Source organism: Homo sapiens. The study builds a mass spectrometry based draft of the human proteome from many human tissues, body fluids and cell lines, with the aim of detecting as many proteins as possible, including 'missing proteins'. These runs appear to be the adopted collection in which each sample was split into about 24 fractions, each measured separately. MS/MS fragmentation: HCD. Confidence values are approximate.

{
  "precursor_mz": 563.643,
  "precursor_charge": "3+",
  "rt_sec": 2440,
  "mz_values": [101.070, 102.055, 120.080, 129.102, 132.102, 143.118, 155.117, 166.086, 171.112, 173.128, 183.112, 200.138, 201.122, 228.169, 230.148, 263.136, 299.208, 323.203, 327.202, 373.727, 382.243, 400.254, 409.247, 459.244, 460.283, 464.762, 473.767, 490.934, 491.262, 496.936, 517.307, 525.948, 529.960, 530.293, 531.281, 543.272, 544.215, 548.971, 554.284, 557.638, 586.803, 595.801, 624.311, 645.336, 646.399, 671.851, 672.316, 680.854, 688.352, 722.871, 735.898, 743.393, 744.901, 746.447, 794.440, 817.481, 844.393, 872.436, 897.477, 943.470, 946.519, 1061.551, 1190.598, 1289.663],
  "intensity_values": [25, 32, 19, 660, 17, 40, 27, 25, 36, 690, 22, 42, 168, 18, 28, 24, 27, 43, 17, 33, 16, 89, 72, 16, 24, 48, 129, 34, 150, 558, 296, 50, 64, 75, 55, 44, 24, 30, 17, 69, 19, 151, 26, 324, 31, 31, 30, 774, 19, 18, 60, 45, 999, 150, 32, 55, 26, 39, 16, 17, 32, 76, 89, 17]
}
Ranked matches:
- TVKAVEDEATKGTRAL: confident
Modifications: none
Elemental formula: C71H125N21O26
Share of listed intensity explained: 81%
From protein: Talin-1 (TLN1, Q9Y490)
Position in protein: 2131-2146
Protein's organism: Homo sapiens
Neutral mass: 1687.907 Da
Residues whose order the peaks leave open: T13-A15
Matched peaks:
ion	m/z
immonium E	102.055
y1	132.102
int AV-CO	143.118
int AV	171.112
a2	173.128
b2-H2O	183.112
int KA	200.138
b2	201.122
int VK	228.169
int TK	230.148
int VKA	299.208
y6^2+	323.203
y7^2+	373.727
b4-H2O	382.243
b4	400.254
y8^2+	409.247
y4	460.283
y9-H2O^2+	464.762
y9^2+	473.767
y14^3+	496.936
y5	517.307
y15^3+	529.960
y15^3+ isotope	530.293
y10^2+	531.281
prec-H2O^3+	557.638
b11^2+	586.803
y11^2+	595.801
y12^2+	645.336
y13-H2O^2+	671.851
y13^2+	680.854
y14-H2O^2+	735.898
b7	743.393
y14^2+	744.901
y7	746.447
y15^2+	794.440
y8	817.481
b8	872.436
b9	943.470
y9	946.519
y10	1061.551
y11	1190.598
y12	1289.663